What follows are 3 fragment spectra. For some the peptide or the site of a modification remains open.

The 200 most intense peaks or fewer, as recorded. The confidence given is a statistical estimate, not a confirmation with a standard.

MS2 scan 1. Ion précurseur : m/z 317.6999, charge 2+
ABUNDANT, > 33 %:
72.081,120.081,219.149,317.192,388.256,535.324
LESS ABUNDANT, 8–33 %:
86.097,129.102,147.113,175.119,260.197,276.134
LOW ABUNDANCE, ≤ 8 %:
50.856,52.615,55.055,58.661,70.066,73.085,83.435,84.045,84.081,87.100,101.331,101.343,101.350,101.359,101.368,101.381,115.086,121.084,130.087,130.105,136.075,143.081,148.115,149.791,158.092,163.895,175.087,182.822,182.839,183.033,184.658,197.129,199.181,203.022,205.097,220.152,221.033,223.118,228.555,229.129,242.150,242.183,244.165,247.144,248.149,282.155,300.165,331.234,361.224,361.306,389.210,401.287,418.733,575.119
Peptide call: not identified

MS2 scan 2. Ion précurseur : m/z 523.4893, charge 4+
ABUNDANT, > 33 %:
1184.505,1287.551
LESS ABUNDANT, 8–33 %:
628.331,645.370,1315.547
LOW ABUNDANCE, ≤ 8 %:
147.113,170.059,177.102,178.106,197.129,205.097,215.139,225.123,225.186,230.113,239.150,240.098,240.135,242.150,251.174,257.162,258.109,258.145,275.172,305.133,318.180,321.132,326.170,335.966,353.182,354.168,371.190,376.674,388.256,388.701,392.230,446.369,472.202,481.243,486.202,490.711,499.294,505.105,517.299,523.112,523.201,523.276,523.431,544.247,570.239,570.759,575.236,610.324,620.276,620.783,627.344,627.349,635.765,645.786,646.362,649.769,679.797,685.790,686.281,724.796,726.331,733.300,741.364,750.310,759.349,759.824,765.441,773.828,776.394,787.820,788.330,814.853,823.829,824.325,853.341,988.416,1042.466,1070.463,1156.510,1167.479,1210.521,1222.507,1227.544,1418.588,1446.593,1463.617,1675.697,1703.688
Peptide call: no confident match

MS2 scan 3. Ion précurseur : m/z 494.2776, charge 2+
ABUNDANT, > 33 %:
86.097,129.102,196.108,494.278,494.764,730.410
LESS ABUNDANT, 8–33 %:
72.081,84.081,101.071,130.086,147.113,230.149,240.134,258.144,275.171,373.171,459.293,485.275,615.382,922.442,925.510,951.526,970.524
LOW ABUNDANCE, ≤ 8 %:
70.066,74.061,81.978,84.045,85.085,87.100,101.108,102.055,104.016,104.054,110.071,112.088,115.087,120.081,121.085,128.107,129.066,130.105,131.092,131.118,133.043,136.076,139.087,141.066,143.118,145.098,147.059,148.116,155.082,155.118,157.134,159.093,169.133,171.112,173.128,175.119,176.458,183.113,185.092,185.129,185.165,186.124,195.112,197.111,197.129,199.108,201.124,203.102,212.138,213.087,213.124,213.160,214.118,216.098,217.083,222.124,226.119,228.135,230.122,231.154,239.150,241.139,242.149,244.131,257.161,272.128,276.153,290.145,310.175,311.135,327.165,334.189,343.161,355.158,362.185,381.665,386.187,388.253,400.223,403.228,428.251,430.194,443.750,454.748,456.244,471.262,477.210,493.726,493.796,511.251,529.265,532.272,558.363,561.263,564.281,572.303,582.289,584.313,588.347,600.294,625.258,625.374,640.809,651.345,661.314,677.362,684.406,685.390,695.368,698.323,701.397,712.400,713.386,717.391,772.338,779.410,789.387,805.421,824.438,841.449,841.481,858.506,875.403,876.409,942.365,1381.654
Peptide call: KEDAKLQR (30%)
Explained peaks: p(2+) = 494.278 | y6 = 730.410 | immonium L/I = 86.097 | immonium K-NH3 = 84.081 | y5 = 615.382 | b2 = 258.144 | b2-H2O = 240.134 | immonium Q = 101.071 | b3 = 373.171 | p-H2O(2+) = 485.275 | a2 = 230.149 | y1 = 175.119 | immonium E-H2O = 84.045 | y6-NH3 = 713.386 | immonium E = 102.055 | b3-H2O = 355.158 | DAKL internal = 428.251 | b6 = 685.390 | y6-H2O = 712.400 | a1 = 101.108 | b6-H2O(2+) = 334.189 | y7-H2O = 841.449 | b5 = 572.303 | b2-H2O+i = 241.139 | immonium K-NH3+i = 85.085 | immonium R-NH3 = 112.088 | immonium L/I+i = 87.100 | a2+i = 231.154

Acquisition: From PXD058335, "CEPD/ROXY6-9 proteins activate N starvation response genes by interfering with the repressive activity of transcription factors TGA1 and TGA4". Sample origin: Arabidopsis thaliana. Proteolytic enzyme: trypsin. The mass spectrometer was Q Exactive HF. Fragment peaks have been charge-reduced to 1+ wherever their charge could be determined.